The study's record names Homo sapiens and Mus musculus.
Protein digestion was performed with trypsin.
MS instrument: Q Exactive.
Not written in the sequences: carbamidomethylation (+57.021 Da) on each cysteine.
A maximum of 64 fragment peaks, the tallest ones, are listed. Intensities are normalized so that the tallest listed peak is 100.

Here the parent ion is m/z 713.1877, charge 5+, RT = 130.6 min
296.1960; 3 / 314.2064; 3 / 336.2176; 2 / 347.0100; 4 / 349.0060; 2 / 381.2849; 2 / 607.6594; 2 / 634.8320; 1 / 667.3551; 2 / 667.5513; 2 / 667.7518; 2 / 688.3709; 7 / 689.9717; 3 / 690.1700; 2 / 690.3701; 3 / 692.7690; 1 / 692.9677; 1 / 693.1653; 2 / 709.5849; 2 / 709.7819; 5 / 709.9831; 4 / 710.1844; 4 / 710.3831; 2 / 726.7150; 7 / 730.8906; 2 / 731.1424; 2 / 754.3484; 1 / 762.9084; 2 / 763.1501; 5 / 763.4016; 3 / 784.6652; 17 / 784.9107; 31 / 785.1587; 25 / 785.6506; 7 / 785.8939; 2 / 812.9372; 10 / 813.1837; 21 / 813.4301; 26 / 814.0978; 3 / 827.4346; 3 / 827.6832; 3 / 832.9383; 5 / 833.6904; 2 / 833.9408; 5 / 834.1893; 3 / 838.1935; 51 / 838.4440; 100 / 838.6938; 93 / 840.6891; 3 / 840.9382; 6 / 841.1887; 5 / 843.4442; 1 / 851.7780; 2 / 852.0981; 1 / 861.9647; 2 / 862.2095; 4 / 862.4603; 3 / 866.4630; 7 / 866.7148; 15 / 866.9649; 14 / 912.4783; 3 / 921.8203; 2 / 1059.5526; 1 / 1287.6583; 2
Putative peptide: VLTLSERPLDFLDLERPPTTPQNEEIRAVGR [90%]
Mods: none
Molecular formula: C156H257N45O50
Mass error: +2.0 ppm
Matched intensity: 15%
Bonds covered: 10 of 30
Species: Homo sapiens
Residues whose order the peaks leave open: V1-T3, L4-R7, P8-L9, F11-L12, L14-E15, P17-T20, P21-E25, I26-R31
Annotated peaks: 813.43: y21+++ | 688.37: y18+++ | 726.72: y19+++ | 709.78: precursor-NH3^5 | 832.94: y15++ | 710.18: precursor-NH3^5 2nd isotope | 709.98: precursor-NH3^5 isotope | 862.46: b15-H2O++ | 314.21: b3 | 296.20: b3-H2O | 912.48: y8-NH3 | 709.58: precursor-H2O^5 | 710.38: precursor-NH3^5 3rd isotope | 336.22: y6++ | 921.82: y24+++ | 851.78: y22+++ | 607.66: y16+++ | 634.83: y11++